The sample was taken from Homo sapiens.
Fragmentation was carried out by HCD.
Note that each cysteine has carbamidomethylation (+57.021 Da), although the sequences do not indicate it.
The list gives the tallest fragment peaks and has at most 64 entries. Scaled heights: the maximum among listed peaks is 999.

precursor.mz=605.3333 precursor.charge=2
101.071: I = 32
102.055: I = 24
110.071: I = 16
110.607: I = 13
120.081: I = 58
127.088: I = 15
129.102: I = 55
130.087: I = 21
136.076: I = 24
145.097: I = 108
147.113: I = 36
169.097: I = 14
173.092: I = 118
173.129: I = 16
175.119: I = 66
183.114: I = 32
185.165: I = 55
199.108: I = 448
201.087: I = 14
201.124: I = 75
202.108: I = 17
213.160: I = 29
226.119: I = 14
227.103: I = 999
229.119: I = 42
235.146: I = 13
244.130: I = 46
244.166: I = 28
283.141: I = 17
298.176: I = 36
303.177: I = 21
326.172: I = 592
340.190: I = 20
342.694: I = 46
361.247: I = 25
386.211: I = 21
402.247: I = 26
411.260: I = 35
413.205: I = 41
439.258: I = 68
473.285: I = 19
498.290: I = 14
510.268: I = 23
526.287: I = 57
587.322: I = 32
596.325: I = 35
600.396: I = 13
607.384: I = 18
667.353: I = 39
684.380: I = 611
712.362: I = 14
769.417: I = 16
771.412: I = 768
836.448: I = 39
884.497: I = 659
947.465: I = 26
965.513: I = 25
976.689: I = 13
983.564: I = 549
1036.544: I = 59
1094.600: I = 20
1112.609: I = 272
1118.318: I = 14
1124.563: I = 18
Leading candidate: PEVLSPNAVQR (high)
Modifications: none
Calculated monoisotopic mass: 1208.6513 Da
Precursor error: +0.6 ppm
Intensity explained: 86%
Protein: Cytochrome P450 11B1, mitochondrial (CYP11B1, P15538)
Order taken from the database: none
Labelled peaks:
101.071: I = 32 [imm Q]
102.055: I = 24 [imm E]
110.071: I = 16 [?]
110.607: I = 13 [?]
120.081: I = 58 [?]
127.088: I = 15 [?]
129.102: I = 55 [?]
130.087: I = 21 [?]
136.076: I = 24 [?]
145.097: I = 108 [?]
147.113: I = 36 [?]
169.097: I = 14 [?]
173.092: I = 118 [?]
173.129: I = 16 [int(LS-28)]
175.119: I = 66 [y1]
183.114: I = 32 [int(LS-18)]
185.165: I = 55 [int(VL-28)]
199.108: I = 448 [a2]
201.087: I = 14 [?]
201.124: I = 75 [int(LS)]
202.108: I = 17 [?]
213.160: I = 29 [int(VL)]
226.119: I = 14 [?]
227.103: I = 999 [b2]
229.119: I = 42 [int(EV)]
235.146: I = 13 [?]
244.130: I = 46 [?]
244.166: I = 28 [?]
283.141: I = 17 [int(PNA)]
298.176: I = 36 [a3]
303.177: I = 21 [y2]
326.172: I = 592 [b3]
340.190: I = 20 [?]
342.694: I = 46 [y6^2+]
361.247: I = 25 [?]
386.211: I = 21 [y7^2+]
402.247: I = 26 [y3]
411.260: I = 35 [a4]
413.205: I = 41 [?]
439.258: I = 68 [b4]
473.285: I = 19 [y4]
498.290: I = 14 [a5]
510.268: I = 23 [int(PNAVQ)]
526.287: I = 57 [b5]
587.322: I = 32 [y5]
596.325: I = 35 [p-18^2+]
600.396: I = 13 [?]
607.384: I = 18 [?]
667.353: I = 39 [y6-17]
684.380: I = 611 [y6]
712.362: I = 14 [?]
769.417: I = 16 [?]
771.412: I = 768 [y7]
836.448: I = 39 [?]
884.497: I = 659 [y8]
947.465: I = 26 [?]
965.513: I = 25 [?]
976.689: I = 13 [?]
983.564: I = 549 [y9]
1036.544: I = 59 [?]
1094.600: I = 20 [y10-18]
1112.609: I = 272 [y10]
1118.318: I = 14 [?]
1124.563: I = 18 [?]